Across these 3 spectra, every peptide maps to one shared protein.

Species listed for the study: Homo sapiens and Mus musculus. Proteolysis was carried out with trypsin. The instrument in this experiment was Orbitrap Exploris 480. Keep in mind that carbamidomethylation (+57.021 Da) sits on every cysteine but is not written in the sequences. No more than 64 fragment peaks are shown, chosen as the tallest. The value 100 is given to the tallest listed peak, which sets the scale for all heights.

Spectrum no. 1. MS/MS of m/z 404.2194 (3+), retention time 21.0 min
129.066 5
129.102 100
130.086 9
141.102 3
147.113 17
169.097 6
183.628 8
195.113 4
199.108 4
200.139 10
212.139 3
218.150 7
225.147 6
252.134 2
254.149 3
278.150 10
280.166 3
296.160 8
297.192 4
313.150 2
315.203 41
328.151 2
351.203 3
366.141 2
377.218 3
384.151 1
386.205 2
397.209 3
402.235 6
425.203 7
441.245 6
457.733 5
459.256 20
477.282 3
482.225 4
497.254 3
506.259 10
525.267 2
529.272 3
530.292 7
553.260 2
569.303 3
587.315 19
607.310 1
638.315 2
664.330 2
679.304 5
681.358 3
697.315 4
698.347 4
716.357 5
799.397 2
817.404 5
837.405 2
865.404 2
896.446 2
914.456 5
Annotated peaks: 147.11 [y1 +K] | 218.15 [y2 +A] | 315.20 [y3 +P] | 402.24 [y4 +S] | 459.26 [y5 +G] | 530.29 [y6 +A] | 587.32 [y7 +G] | 716.36 [y8 +E] | 817.40 [y9 +T] | 914.46 [y10 +P] | 457.73 [y10^2] | 506.26 [y11^2 +P] | 200.14 [b2 +AK] | 297.19 [b3 +P] | 681.36 [b7] | 896.45 [b10 +AGS] | 497.25 [b11^2 +P] | 129.10 [y1-H2O] | 130.09 [y1-NH3] | 441.25 [y5-H2O] | 569.30 [y7-H2O] | 698.35 [y8-H2O] | 799.40 [y9-H2O] | 280.17 [b3-NH3] | 377.22 [b4-NH3] | 477.28 [b5-H2O] | 607.31 [b6-NH3] | 664.33 [b7-NH3] | 129.07 [internal GA] | 141.10 [internal PA-CO] | 169.10 [internal PA] | 195.11 [internal PP] | 199.11 [internal PT] | 278.15 [internal PPT-H2O] | 296.16 [internal PPT] | 313.15 [internal AGSP] | 328.15 [internal PTE] | 425.20 [internal PPTE] | 482.23 [internal PPTEG] | 553.26 [internal PPTEGA]
Call: AKPPTEGAGSPAK (confidence 99%)

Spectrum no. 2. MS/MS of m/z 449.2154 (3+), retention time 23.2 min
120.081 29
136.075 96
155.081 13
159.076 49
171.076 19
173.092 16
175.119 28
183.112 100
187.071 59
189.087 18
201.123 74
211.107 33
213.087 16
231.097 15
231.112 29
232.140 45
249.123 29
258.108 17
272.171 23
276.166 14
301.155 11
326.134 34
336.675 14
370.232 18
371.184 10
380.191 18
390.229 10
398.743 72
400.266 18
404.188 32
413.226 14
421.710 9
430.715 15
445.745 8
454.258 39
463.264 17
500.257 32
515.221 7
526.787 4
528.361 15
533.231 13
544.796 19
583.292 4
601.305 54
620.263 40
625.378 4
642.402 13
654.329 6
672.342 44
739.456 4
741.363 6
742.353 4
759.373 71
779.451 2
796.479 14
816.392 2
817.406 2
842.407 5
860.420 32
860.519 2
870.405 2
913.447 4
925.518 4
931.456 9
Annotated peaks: 175.12 [y1 +R] | 276.17 [y2 +T] | 413.23 [y3 +H] | 500.26 [y4 +S] | 601.31 [y5 +T] | 301.16 [y5^2] | 672.34 [y6 +A] | 336.68 [y6^2] | 759.37 [y7 +S] | 380.19 [y7^2] | 860.42 [y8 +T] | 430.72 [y8^2] | 931.46 [y9 +A] | 583.29 [y5-H2O] | 654.33 [y6-H2O] | 741.36 [y7-H2O] | 742.35 [y7-NH3] | 371.18 [y7-H2O^2] | 842.41 [y8-H2O] | 421.71 [y8-H2O^2] | 913.45 [y9-H2O] | 211.11 [b2-H2O] | 326.13 [b3-H2O] | 201.12 [a2] | 258.11 [internal DAA]
Call: EVDAATSATSHTR (confidence 99%)
Likely interfering peptide: EEYEGPNKKPR (3+), giving 272.17 [y2] | 400.27 [y3] | 528.36 [y4] | 642.40 [y5] | 739.46 [y6] | 796.48 [y7] | 925.52 [y8]

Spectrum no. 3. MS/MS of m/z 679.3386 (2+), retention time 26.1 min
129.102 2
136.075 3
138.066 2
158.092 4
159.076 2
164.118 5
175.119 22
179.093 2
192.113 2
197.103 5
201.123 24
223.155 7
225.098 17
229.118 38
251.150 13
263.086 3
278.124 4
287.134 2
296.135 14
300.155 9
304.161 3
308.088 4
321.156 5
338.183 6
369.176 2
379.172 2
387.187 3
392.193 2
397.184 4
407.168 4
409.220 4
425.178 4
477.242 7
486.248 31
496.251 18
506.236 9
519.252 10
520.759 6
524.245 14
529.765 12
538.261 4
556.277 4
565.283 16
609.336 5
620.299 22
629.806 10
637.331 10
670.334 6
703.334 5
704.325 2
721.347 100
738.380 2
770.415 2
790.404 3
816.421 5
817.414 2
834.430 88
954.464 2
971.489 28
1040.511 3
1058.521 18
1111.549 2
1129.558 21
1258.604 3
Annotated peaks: 175.12 [y1 +R] | 304.16 [y2 +E] | 519.25 [y4 +SQ] | 620.30 [y5 +T] | 721.35 [y6 +T] | 834.43 [y7 +L] | 971.49 [y8 +H] | 486.25 [y8^2] | 1058.52 [y9 +S] | 529.77 [y9^2] | 1129.56 [y10 +A] | 565.28 [y10^2] | 1258.60 [y11 +E] | 629.81 [y11^2] | 229.12 [b2 +VE] | 300.16 [b3 +A] | 387.19 [b4 +S] | 524.25 [b5 +H] | 637.33 [b6 +L] | 738.38 [b7 +T] | 158.09 [y1-NH3] | 287.13 [y2-NH3] | 703.33 [y6-H2O] | 704.33 [y6-NH3] | 816.42 [y7-H2O] | 954.46 [y8-NH3] | 477.24 [y8-H2O^2] | 1040.51 [y9-H2O] | 520.76 [y9-H2O^2] | 1111.55 [y10-H2O] | 556.28 [y10-H2O^2] | 369.18 [b4-H2O] | 506.24 [b5-H2O] | 201.12 [a2] | 496.25 [a5] | 609.34 [a6] | 670.33 [prec-H2O^2] | 159.08 [internal AS] | 197.10 [internal SH-CO] | 223.16 [internal HL-CO] | 225.10 [internal SH] | 251.15 [internal HL] | 278.12 [internal ASH-H2O] | 296.14 [internal ASH] | 338.18 [internal SHL] | 409.22 [internal ASHL] | 425.18 [internal EASH]
Call: VEASHLTTSQER (confidence 99%)

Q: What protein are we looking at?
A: Fas-binding factor 1 (FBF1, Q8TES7, Homo sapiens).

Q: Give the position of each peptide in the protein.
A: AKPPTEGAGSPAK (394-406), EVDAATSATSHTR (723-735), VEASHLTTSQER (758-769).

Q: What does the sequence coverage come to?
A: The peptides cover 38 of the 1133 residues, i.e. 3%.